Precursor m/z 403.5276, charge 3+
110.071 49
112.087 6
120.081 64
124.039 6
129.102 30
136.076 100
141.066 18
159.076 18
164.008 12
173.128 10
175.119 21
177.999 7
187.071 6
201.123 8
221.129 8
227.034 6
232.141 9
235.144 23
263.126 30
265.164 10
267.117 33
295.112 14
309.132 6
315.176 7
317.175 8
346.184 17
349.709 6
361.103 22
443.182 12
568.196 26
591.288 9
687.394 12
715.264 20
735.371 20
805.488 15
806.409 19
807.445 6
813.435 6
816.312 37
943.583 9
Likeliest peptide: GEDGYVRIHY
ID confidence: 0.60
Other possibilities: something else (0.40)
Neutral mass: 1207.561 Da
Peak labels:
  687.394 y5
  187.071 b2
  159.076 a2
  110.071 imm. H
  112.087 imm. R-NH3
  136.076 imm. Y

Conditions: This one is from Homo sapiens. Experimental condition: material: lung tumor tissue; clinical group: non-small cell lung carcinoma; extract: MHC class I immunoprecipitation (W6/32), eluted peptides. Protease: none. MS/MS acquired on orbitrap.